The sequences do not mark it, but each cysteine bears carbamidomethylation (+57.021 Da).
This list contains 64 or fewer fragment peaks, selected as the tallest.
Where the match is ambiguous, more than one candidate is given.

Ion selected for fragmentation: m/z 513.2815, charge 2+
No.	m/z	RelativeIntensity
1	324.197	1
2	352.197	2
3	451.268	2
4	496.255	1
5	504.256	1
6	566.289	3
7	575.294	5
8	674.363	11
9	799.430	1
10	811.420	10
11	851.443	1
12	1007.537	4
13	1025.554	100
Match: K(hib)HVDWVR
ID confidence: very likely
Calculated monoisotopic mass: 1024.5454 Da | Precursor error: +3.0 ppm | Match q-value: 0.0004 | Protein's organism: Mus musculus | Order not shown by the fragments: W5-V6
Annotation: 352.197 is b2 | 451.268 is b3 | 566.289 is b4 | 575.294 is y4 | 674.363 is y5 | 811.420 is y6 | 851.443 is b6 | 1025.554 is precursor

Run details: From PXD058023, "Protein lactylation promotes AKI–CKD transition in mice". The specimen is from Mus musculus. Conditions of this sample: material: kidney. Digestion protease: trypsin. Run on timsTOF Pro. Peaks come from MaxQuant's processed lists, in which most multiply charged fragments are given as 1+.